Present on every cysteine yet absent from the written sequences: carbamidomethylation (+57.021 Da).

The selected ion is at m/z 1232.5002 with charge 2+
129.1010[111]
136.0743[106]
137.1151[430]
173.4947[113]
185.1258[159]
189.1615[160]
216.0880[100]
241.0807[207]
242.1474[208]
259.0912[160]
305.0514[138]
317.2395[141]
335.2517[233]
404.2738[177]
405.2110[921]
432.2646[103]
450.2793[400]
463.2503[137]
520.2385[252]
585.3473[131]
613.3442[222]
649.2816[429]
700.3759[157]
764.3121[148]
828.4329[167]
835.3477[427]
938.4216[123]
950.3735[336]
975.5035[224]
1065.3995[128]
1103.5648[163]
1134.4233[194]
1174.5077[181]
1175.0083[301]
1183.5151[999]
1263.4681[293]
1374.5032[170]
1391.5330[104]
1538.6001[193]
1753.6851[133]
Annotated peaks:
185.1258,y1
242.1474,y2
405.2110,y3
520.2385,y4
649.2816,y5
764.3121,y6
835.3477,y7
950.3735,y8
1065.3995,y9
335.2517,b3
450.2793,b4
613.3442,b5
700.3759,b6
828.4329,b7
975.5035,b8
1103.5648,b9
1134.4233,y10-H3PO4
1263.4681,y11-H3PO4
1391.5330,y12-H3PO4
1538.6001,y13-H3PO4
1753.6851,y15-H3PO4
317.2395,b3-H2O
432.2646,b4-H2O
585.3473,a5
1183.5151,precursor-H3PO4^2+
136.0743,immonium Y
Hits: {"K(+8)VVDYSQFQES(ph)DDADEDYGR(+10)": "confident, 99%"}
Modifications: a heavy SILAC label on K1, phosphorylation on S11 and a heavy SILAC label on R20
Calculated monoisotopic mass: 2462.9870 Da
Error: -0.5 ppm
Share of listed intensity explained: 74%
Source protein: Nuclear ubiquitous casein and cyclin-dependent kinase substrate 1 (NUCKS1, Q9H1E3)

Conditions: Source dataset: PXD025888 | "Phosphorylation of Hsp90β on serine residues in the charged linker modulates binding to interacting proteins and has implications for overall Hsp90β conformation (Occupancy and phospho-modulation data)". The sample derives from Homo sapiens. Analysis was carried out on Orbitrap Fusion.